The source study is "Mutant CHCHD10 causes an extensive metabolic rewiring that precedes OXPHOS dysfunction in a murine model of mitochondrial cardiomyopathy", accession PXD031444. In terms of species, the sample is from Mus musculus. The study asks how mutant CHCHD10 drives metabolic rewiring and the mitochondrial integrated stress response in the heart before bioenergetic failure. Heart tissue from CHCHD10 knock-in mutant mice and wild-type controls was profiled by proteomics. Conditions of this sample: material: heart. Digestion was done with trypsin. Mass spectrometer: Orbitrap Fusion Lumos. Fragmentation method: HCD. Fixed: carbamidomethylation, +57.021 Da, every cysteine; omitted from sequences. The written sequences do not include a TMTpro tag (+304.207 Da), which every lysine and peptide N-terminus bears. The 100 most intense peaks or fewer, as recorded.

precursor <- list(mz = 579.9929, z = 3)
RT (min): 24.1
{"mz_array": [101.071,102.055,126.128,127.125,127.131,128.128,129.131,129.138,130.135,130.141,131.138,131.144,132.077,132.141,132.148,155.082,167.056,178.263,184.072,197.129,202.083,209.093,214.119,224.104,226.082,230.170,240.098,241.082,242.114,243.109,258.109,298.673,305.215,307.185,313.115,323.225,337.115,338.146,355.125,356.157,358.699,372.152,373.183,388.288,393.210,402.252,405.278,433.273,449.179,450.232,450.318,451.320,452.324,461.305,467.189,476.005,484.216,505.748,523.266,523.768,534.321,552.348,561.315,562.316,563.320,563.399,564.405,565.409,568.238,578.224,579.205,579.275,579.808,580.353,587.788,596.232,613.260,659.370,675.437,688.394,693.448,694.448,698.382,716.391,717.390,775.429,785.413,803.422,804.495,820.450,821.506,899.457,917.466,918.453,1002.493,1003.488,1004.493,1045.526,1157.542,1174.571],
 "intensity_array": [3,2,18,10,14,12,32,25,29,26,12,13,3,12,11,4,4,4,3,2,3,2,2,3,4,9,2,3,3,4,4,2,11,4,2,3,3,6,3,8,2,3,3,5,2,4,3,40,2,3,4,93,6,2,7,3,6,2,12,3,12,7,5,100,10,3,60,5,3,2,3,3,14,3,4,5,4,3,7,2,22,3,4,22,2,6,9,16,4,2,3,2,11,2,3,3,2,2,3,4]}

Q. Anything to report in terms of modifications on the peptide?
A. No modifications to list.

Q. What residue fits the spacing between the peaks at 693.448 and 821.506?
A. Measured gap 128.058 versus residue mass 128.059: a match to glutamine (Q).

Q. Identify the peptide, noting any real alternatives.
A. QEPGSNQEIK [0.99]

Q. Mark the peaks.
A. 451.320 is y1, 564.405 is y2, 693.448 is y3, 821.506 is y4, 433.273 is b1, 562.316 is b2, 659.370 is b3, 716.391 is b4, 803.422 is b5, 917.466 is b6, 1045.526 is b7, 1174.571 is b8, 675.437 is y3-H2O, 402.252 is y4-H2O²⁺, 698.382 is b4-H2O, 785.413 is b5-H2O, 899.457 is b6-H2O, 1157.542 is b8-NH3, 405.278 is a1, 534.321 is a2, 688.394 is a4, 775.429 is a5, 155.082 is internal-PG, 184.072 is internal-SN-H2O, 202.083 is internal-SN, 224.104 is internal-PGS-H2O, 240.098 is internal-QE-H2O, 242.114 is internal-PGS, 243.109 is internal-NQ, 258.109 is internal-QE, 356.157 is internal-PGSN, 372.152 is internal-NQE, 484.216 is internal-PGSNQ, 613.260 is internal-PGSNQE, 101.071 is immonium Q, 102.055 is immonium E, 305.215 is tag ion, 126.128 is reporter ion, 127.125 is reporter ion, 127.131 is reporter ion, 128.128 is reporter ion, 129.131 is reporter ion, 129.138 is reporter ion, 130.135 is reporter ion, 130.141 is reporter ion, 131.138 is reporter ion, 131.144 is reporter ion, 132.141 is reporter ion, 132.148 is reporter ion, 452.324 is y1+i, 563.320 is b2+i, 565.409 is y2+i, 694.448 is y3+i, 717.390 is b4+i

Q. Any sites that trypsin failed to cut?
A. None present.

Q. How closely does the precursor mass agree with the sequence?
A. That is an error of +0.8 ppm, since the calculated m/z is 579.9924.

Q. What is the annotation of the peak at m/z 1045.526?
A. m/z 1045.526 is b7: the first 7 residues (QEPGSNQ), charge 1+.